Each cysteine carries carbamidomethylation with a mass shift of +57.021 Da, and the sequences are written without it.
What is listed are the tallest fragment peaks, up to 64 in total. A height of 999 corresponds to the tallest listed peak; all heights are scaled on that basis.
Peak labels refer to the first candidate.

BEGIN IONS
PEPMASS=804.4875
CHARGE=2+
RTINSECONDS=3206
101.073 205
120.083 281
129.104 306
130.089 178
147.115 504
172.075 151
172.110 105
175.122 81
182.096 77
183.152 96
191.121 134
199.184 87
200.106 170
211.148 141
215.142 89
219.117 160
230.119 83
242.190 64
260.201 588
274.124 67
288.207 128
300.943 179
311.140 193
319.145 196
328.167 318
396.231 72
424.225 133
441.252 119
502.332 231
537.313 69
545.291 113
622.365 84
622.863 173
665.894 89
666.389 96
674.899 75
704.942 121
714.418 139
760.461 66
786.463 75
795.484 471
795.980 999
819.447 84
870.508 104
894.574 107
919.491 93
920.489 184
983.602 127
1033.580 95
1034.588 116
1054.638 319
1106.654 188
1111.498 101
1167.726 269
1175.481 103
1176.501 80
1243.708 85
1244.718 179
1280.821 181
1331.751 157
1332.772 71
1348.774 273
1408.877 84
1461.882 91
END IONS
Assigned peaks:
y1 +K: 147.115
y2 +I: 260.201
y4 +LE: 502.332
y6 +PD: 714.418
y8 +LR: 983.602
y9 +A: 1054.638
y10 +L: 1167.726
y11 +L: 1280.821
y12 +Q: 1408.877
y12²⁺: 704.942
b2 +QA: 200.106
b3 +Q: 328.167
b4 +L: 441.252
b8: 894.574
b10 +PD: 1106.654
b12 +LE: 1348.774
b12²⁺: 674.899
y1-H2O: 129.104
y1-NH3: 130.089
y2-H2O: 242.190
b2-H2O: 182.096
b3-NH3: 311.140
b4-NH3: 424.225
b5-NH3: 537.313
b12-NH3: 1331.751
b12-H2O²⁺: 665.894
a1: 101.073
a2: 172.110
parent-H2O²⁺: 795.484
parent-NH3²⁺: 795.980
Hits:
* QAQLLALRPDLEIK	0.99
Modified residues: none
Elemental formula: C72H126N20O21
Precursor mass error: +12.3 ppm
Precursor neutral mass: 1606.960 Da
Stretches of unproven order: Q1-A2, L7-R8, P9-D10, L11-E12

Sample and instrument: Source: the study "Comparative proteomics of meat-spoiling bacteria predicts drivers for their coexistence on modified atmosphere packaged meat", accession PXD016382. Sample details: material: bacterial cells; medium: meat simulation medium; time: exponential growth phase. Proteolytic enzyme: trypsin. Which instrument and fragmentation? Q Exactive HF-X and HCD.